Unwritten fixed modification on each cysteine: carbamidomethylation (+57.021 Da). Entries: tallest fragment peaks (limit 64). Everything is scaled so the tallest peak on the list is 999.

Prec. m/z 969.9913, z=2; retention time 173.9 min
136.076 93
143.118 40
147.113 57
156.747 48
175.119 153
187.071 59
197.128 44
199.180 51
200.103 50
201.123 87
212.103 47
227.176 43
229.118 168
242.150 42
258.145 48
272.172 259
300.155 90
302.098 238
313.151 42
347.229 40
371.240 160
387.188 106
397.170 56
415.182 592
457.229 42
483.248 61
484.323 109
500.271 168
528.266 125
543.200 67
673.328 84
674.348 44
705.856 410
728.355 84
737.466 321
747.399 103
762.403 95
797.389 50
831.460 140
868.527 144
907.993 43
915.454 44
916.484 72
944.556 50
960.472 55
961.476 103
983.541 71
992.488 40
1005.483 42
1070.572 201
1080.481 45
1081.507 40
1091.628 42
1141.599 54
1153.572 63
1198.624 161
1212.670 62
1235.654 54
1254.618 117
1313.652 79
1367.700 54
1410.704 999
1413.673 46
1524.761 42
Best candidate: LSANWITGDIAAHVNSNR - highly likely, 90%
Molecular formula: C83H131N27O27
Mass error: -1.4 ppm
Explained intensity: 8%
Neutral mass: 1937.968 Da
What each peak is:
136.076 93 unknown
143.118 40 unknown
147.113 57 unknown
156.747 48 unknown
175.119 153 y1
187.071 59 unknown
197.128 44 unknown
199.180 51 unknown
200.103 50 unknown
201.123 87 b2
212.103 47 unknown
227.176 43 unknown
229.118 168 unknown
242.150 42 unknown
258.145 48 unknown
272.172 259 unknown
300.155 90 unknown
302.098 238 unknown
313.151 42 unknown
347.229 40 unknown
371.240 160 unknown
387.188 106 unknown
397.170 56 unknown
415.182 592 unknown
457.229 42 unknown
483.248 61 unknown
484.323 109 unknown
500.271 168 unknown
528.266 125 unknown
543.200 67 unknown
673.328 84 unknown
674.348 44 unknown
705.856 410 unknown
728.355 84 unknown
737.466 321 unknown
747.399 103 unknown
762.403 95 unknown
797.389 50 unknown
831.460 140 unknown
868.527 144 unknown
907.993 43 unknown
915.454 44 unknown
916.484 72 unknown
944.556 50 unknown
960.472 55 unknown
961.476 103 precursor-17^2
983.541 71 unknown
992.488 40 unknown
1005.483 42 unknown
1070.572 201 unknown
1080.481 45 unknown
1081.507 40 unknown
1091.628 42 unknown
1141.599 54 unknown
1153.572 63 y11
1198.624 161 unknown
1212.670 62 unknown
1235.654 54 unknown
1254.618 117 y12
1313.652 79 unknown
1367.700 54 y13
1410.704 999 unknown
1413.673 46 unknown
1524.761 42 unknown

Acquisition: Sample details: organism: Synechococcus; treatment: cyanophage infection. The protein sample was treated with trypsin for digestion. MS instrument: Q Exactive | fragmentation: HCD.